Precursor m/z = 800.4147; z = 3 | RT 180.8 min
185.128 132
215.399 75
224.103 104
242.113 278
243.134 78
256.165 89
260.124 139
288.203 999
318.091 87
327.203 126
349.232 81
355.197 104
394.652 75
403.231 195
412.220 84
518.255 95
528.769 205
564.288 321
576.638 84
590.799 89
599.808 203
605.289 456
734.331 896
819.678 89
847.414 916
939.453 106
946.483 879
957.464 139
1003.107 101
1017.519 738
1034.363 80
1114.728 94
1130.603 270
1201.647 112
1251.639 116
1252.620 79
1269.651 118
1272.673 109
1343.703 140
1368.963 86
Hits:
- GTTLGADNGIGVAAALAVLESDDLR [0.99]
PTMs: none
Matched intensity: 82%
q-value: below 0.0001
Protein: Cytosol non-specific dipeptidase (pepD, Q8KDJ2)
Protein positions: 110-134
Precursor neutral mass: 2398.222 Da
Ions assigned: 288.203 = y2, 847.414 = y7, 734.331 = y6, 946.483 = y8, 1017.519 = y9, 605.289 = y5, 242.113 = b3-H2O, 1130.603 = y10, 403.231 = y3, 1343.703 = y13, 957.464 = b11, 260.124 = b3, 185.128 = AL internal, 327.203 = GIGV internal, 1269.651 = b15, 1251.639 = b15-H2O, 1201.647 = y11, 1272.673 = y12, 939.453 = b11-H2O, 355.197 = b4-H2O, 518.255 = y4, 256.165 = AAL internal, 318.091 = SDD internal, 412.220 = b5-H2O, 1252.620 = b15-NH3, 243.134 = LE internal

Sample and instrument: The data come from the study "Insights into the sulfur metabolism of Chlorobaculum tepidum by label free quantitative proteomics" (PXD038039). Sample organism: Chlorobaculum tepidum TLS. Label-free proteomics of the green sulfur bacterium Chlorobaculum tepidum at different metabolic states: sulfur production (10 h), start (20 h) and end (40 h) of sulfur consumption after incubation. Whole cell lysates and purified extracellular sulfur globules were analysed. Conditions of this sample: material: whole cell lysate; time: 40 hours post incubation. The digest was prepared with trypsin. The fragments were produced by HCD.